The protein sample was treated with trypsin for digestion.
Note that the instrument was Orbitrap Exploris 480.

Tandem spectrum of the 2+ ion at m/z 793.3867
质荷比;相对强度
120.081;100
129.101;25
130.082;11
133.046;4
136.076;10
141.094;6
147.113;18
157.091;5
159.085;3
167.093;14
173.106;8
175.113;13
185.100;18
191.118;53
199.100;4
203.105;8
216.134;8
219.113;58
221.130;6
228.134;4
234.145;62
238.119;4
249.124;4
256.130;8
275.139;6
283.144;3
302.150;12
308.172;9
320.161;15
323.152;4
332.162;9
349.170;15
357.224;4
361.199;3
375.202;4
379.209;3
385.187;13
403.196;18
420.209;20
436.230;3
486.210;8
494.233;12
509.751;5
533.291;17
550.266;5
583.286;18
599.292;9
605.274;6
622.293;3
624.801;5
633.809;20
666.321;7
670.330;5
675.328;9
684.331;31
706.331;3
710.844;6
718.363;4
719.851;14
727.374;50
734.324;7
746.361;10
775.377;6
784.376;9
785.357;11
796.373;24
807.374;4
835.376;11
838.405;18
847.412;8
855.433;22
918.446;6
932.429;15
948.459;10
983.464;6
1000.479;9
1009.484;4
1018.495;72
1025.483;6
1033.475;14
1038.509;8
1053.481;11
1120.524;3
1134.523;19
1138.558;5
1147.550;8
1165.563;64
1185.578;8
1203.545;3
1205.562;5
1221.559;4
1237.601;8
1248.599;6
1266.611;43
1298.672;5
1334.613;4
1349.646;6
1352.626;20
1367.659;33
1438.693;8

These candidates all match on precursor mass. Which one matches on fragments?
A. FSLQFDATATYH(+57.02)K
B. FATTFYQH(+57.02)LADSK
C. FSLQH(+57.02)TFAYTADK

B (FATTFYQH(+57.02)LADSK). In terms of matched b and y ions, the counts are 3 for A, 22 for B and 5 for C.

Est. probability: 90%
Annotation: 147.113 (y1 +K) | 234.145 (y2 +S) | 349.170 (y3 +D) | 420.209 (y4 +A) | 533.291 (y5 +L) | 727.374 (y6 +H(+57.02)) | 855.433 (y7 +Q) | 1018.495 (y8 +Y) | 509.751 (y8^2+) | 1165.563 (y9 +F) | 583.286 (y9^2+) | 1266.611 (y10 +T) | 633.809 (y10^2+) | 1367.659 (y11 +T) | 684.331 (y11^2+) | 1438.693 (y12 +A) | 719.851 (y12^2+) | 219.113 (b2 +FA) | 320.161 (b3 +T) | 1053.481 (b8) | 1237.601 (b10 +LA) | 1352.626 (b11 +D) | 129.101 (y1-H2O) | 216.134 (y2-H2O) | 838.405 (y7-NH3) | 1000.479 (y8-H2O) | 1147.550 (y9-H2O) | 1248.599 (y10-H2O) | 624.801 (y10-H2O^2+) | 1349.646 (y11-H2O) | 675.328 (y11-H2O^2+) | 710.844 (y12-H2O^2+) | 302.150 (b3-H2O) | 403.196 (b4-H2O) | 550.266 (b5-H2O) | 1334.613 (b11-H2O) | 191.118 (a2) | 1025.483 (a8) | 784.376 (precursor-H2O^2+) | 221.130 (int. TF-CO) | 249.124 (int. TF) | 308.172 (int. H(+57.02)L) | 379.209 (int. H(+57.02)LA) | 436.230 (int. QH(+57.02)L) | 486.210 (int. YQH(+57.02)) | 494.233 (int. H(+57.02)LAD) | 599.292 (int. YQH(+57.02)L) | 120.081 (imm(F)) | 136.076 (imm(Y))